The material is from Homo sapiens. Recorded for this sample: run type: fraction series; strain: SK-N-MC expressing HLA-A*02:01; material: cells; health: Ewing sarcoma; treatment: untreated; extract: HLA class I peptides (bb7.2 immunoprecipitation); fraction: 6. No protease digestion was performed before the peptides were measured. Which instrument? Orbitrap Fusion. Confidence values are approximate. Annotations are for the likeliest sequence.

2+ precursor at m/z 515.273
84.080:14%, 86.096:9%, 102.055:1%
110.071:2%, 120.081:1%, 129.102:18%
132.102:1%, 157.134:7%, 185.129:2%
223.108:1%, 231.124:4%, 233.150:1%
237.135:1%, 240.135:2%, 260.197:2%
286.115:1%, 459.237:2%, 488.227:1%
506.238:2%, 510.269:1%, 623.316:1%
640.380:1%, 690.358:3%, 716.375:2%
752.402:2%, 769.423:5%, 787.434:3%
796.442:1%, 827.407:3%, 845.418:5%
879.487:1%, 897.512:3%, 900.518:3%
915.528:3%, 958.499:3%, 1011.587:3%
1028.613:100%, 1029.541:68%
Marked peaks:
1029.54: p+
84.08: imm. K-NH3
86.10: imm. L/I
157.13: a2+
845.42: y7+
827.41: y7-H2O+
958.50: y8+
690.36: b6-H2O+
185.13: b2+
716.38: y6+
110.07: imm. H
459.24: y4+
102.06: imm. E
223.11: y2+
120.08: imm. F
First choice: ALEEKHVGF, 0.90
Modifications: none; Chemical formula: C47H72N12O14; Calculated mass: 1028.5291 Da; Cleavages seen: 5 of 8; Order not shown by the fragments: E4-K5, H6-V7, G8-F9
Likely co-fragmented peptide: KLNGNLEKI, charge 2, m/z 514.81; its peaks: y1+ 132.10, y2+ 260.20, b6+ 640.38, b7+ 769.42, y7+ 787.43, y8+ 900.52